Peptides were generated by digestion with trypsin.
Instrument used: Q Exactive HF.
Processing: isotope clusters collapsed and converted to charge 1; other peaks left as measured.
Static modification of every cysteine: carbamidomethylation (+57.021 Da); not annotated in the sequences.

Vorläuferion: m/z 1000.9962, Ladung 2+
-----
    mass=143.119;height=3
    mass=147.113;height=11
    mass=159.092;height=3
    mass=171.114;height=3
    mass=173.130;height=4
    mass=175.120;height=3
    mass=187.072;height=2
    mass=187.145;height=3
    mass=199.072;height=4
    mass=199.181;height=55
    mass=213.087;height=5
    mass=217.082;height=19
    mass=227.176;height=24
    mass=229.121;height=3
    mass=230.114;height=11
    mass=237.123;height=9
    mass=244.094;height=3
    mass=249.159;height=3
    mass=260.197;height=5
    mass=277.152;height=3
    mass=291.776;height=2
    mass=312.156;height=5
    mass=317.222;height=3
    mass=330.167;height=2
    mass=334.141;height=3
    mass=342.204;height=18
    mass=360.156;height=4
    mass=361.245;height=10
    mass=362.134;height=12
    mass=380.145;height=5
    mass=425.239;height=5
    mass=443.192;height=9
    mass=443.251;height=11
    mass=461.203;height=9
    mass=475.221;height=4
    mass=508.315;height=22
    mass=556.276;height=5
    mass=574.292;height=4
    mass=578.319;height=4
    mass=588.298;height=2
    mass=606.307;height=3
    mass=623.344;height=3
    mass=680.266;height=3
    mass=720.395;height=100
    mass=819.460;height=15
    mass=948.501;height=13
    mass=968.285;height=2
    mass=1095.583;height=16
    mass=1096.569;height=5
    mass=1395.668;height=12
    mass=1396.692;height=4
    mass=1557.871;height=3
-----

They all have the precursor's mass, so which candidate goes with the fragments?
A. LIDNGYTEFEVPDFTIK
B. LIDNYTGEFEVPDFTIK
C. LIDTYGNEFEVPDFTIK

LIDTYGNEFEVPDFTIK, labeled C. For the b and y ions, the match counts are 11 for A, 11 for B and 14 for C.

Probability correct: 0.99
Annotated peaks:
y6: 720.395
a2: 199.181
b2: 227.176
y4: 508.315
int. DT: 217.082
b3: 342.204
y9: 1095.583
y7: 819.460
y8: 948.501
y12: 1395.668
int. DTY-H2O: 362.134
y1: 147.113
b4: 443.251
y3: 361.245
int. PDFT: 461.203
b4-H2O: 425.239
int. VPD: 312.156
int. PD: 213.087
y2: 260.197
int. DTY: 380.145
a5: 578.319
int. PDFTI: 574.292
int. DT-H2O: 199.072
int. PDF: 360.156
int. ID: 229.121
int. NE: 244.094
y5: 623.344
b5: 606.307
int. IDT: 330.167
b5-H2O: 588.298